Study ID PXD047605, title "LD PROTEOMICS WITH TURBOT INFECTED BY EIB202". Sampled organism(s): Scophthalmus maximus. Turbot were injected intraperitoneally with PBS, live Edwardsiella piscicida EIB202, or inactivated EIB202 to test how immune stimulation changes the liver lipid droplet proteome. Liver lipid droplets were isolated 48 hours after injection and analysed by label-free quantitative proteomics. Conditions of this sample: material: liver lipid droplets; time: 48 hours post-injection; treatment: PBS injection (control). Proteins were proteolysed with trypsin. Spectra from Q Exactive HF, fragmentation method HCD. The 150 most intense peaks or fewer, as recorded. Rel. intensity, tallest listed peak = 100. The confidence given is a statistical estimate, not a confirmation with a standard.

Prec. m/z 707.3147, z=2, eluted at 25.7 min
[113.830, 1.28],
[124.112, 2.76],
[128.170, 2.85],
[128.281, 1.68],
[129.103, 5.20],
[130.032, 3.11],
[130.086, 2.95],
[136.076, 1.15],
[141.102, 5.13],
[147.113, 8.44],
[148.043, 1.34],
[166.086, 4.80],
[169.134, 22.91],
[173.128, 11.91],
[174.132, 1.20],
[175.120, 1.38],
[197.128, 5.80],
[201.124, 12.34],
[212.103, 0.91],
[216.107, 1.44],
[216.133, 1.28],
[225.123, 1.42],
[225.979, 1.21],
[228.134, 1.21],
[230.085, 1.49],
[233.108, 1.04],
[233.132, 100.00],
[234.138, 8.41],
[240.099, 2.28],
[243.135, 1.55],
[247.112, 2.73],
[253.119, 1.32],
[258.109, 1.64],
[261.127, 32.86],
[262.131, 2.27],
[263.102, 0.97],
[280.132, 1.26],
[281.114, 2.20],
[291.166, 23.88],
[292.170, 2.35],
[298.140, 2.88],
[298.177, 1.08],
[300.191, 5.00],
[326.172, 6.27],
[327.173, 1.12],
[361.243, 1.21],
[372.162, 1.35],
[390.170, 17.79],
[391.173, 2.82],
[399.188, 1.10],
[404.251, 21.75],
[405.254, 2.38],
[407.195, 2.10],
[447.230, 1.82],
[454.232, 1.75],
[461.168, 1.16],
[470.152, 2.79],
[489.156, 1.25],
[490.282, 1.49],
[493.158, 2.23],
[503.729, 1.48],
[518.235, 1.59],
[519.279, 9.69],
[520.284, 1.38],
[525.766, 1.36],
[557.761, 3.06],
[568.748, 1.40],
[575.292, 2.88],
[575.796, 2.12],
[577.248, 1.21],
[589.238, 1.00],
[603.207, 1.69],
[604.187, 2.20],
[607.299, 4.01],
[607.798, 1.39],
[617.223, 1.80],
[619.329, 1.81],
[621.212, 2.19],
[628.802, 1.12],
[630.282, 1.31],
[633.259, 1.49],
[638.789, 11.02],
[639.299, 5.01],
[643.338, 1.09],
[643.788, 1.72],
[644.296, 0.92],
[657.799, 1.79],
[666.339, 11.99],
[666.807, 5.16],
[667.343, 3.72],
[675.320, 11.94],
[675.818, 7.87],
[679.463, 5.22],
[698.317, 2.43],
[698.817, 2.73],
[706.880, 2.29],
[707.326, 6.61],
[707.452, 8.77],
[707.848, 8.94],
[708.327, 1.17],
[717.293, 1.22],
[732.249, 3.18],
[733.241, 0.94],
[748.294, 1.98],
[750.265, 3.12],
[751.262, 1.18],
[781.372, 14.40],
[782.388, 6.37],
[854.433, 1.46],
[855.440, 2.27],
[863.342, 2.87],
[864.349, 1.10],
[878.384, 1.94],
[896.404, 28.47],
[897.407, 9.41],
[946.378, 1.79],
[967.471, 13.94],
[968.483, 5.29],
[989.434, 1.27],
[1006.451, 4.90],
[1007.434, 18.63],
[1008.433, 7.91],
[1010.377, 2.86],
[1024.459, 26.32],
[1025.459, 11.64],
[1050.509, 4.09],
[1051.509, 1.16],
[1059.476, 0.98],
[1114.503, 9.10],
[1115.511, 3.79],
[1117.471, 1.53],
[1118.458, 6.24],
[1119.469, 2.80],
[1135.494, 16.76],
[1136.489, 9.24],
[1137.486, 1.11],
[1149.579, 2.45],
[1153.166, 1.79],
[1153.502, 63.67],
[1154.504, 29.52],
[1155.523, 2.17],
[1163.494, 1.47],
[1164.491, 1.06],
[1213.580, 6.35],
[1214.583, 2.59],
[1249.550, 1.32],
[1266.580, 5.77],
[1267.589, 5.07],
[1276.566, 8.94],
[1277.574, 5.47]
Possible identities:
#1 M[Oxidation]IEQDDFDIGSK (confidence 99%)
Mods: oxidation on M1
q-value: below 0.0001
Neutral mass: 1412.615 Da
Order taken from the database: G10-S11
Peak labels: 233.13 = a2, 1153.50 = y10, 261.13 = b2, 896.40 = y8, 1024.46 = y9, 291.17 = y3, 404.25 = y4, 1007.43 = y9-NH3, 390.17 = b3, 1135.49 = y10-H2O, 781.37 = y7, 666.34 = y6, 675.32 = precursor-CH4SO 2+, 1025.46 = y9 M+1, 519.28 = y5, 897.41 = y8 M+1, 1136.49 = y10-H2O M+1, 147.11 = y1, 234.14 = a2 M+1, 1008.43 = y9-NH3 M+1, 675.82 = precursor-CH4SO 2+ M+1, 326.17 = b3-CH4SO, 197.13 = b2-CH4SO, 1266.58 = y11, 129.10 = y1-H2O, 1006.45 = y9-H2O, 667.34 = y6 M+1, 130.09 = y1-NH3, 1010.38 = b8, 391.17 = b3 M+1, 698.82 = precursor-H2O 2+ M+1, 698.32 = precursor-H2O 2+, 405.25 = y4 M+1, 292.17 = y3 M+1, 240.10 = internal EQ-H2O, 262.13 = b2 M+1, 493.16 = internal DDFD, 878.38 = y8-H2O, 946.38 = b8-CH4SO, 454.23 = b4-CH4SO, 258.11 = internal EQ, 518.24 = b4, 243.14 = internal IE, 633.26 = b5, 503.73 = y9-H2O 2+, 225.12 = internal IE-H2O, 568.75 = y10-NH3 2+, 520.28 = y5 M+1, 372.16 = b3-H2O, 1249.55 = y11-NH3, 216.13 = y2-H2O, 577.25 = y10 2+, 327.17 = b3-CH4SO M+1, 1137.49 = y10-H2O M+2, 263.10 = internal DF
Probable co-eluting peptide: SIVM[Oxidation]ANYEETIK, charge 2, m/z 707.35; its peaks: 201.12 = b2, 300.19 = b3, 361.24 = y3, 447.23 = b4, 619.33 = y5, 782.39 = y6, 967.47 = y8, 1114.50 = y9, 1154.50 = b10, 1213.58 = y10, 1267.59 = b11